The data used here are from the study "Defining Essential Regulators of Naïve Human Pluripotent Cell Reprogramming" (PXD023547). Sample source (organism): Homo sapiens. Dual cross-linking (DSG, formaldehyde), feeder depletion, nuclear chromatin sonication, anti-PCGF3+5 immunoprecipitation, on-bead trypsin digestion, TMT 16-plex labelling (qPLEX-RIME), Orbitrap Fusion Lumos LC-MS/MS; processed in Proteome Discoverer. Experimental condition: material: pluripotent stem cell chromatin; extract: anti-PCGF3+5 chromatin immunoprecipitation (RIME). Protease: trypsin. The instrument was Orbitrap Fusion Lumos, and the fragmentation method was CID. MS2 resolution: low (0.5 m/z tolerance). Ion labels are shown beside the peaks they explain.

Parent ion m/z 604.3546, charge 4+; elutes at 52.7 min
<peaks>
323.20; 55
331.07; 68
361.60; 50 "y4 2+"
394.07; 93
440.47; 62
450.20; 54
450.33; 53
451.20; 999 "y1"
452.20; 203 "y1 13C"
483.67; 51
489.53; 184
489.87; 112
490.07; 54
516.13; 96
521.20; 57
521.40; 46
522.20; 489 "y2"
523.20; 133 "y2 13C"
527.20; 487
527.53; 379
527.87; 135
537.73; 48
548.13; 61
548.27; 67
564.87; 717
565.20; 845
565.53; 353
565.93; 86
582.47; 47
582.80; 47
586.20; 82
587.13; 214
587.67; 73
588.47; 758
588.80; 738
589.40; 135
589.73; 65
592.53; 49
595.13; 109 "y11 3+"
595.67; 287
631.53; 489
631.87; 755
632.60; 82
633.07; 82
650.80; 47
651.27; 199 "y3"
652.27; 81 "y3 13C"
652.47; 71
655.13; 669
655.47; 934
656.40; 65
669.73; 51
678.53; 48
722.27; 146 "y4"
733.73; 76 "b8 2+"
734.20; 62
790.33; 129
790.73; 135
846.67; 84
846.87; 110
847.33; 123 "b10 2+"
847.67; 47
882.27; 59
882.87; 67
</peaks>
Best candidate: (tmtpro)-DDPSVSK(tmtpro)EILAEAK(tmtpro) 0.99
Modifications: a TMTpro tag on the N-terminus, a TMTpro tag on K7 and a TMTpro tag on K14
Calculated monoisotopic mass: 2413.3886 Da
Matched intensity: 20%
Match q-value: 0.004
Protein match: Immunoglobulin G-binding protein A (spa, P38507)
Location: 305-318
Order not shown by the fragments: D1-P3, S4-E8